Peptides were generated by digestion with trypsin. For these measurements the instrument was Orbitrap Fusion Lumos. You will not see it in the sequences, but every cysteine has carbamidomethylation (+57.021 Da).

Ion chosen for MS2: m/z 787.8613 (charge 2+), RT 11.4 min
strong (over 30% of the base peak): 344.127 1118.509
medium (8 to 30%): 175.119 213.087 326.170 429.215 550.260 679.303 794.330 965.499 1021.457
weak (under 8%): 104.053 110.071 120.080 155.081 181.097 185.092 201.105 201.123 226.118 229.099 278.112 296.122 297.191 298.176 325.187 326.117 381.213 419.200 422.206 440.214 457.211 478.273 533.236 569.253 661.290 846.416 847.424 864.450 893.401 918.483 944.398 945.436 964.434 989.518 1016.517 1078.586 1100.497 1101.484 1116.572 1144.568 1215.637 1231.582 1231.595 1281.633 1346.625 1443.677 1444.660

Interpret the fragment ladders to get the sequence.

From precursor m/z 787.8613 and charge 2+, the neutral mass comes to 1573.708 Da.

Beginning at water plus a proton (19.018), read the y ions from the C-terminus:
y1 175.119: +156.101 = R
y? 550.260: +375.141 = an open gap
y? 679.303: +129.043 = E
y? 794.330: +115.027 = D
y? 893.401: +99.071 = V
y? 964.434: +71.033 = A
y? 1021.457: +57.023 = G
y? 1118.509: +97.052 = P
y? 1231.595: +113.086 = L/I
y? 1346.625: +115.030 = D
y? 1443.677: +97.052 = P
Intact peptide (MH+) less the final y ion: 131.04 = M

In the b series, reading runs from the N-terminus and begins at a proton (1.007):
b2 229.099: +228.092 = a gap, perhaps D + L/I, or E + V, or M + P, or N + N
b3 344.127: +115.028 = D
b4 457.211: +113.084 = L/I

Partial sequence: MPDLPGAVDE[gap 375.141]R. Read L as L or I.

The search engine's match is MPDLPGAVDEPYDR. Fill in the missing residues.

375.141 Da is PYD, whose residues add up to 375.143.
Total: 1573.708 Da calculated, 1573.708 Da from the precursor.

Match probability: 99%
Peaks accounted for:
- 1118.509: y10
- 344.127: b3
- 679.303: y5
- 213.087: internal PD
- 550.260: y4
- 326.170: internal PDL
- 1021.457: y9
- 429.215: a4
- 175.119: y1
- 794.330: y6
- 457.211: b4
- 893.401: y7
- 229.099: b2
- 1346.625: y12
- 1231.595: y11
- 104.053: imm(M)
- 226.118: internal PGA
- 964.434: y8
- 661.290: y5-H2O
- 440.214: internal PGAVD
- 201.105: a2
- 533.236: y4-NH3
- 325.187: internal PGAV
- 1101.484: y10-NH3
- 326.117: b3-H2O
- 155.081: internal PG
- 1100.497: y10-H2O
- 1443.677: y13
- 185.092: internal PD-CO
- 569.253: internal PGAVDE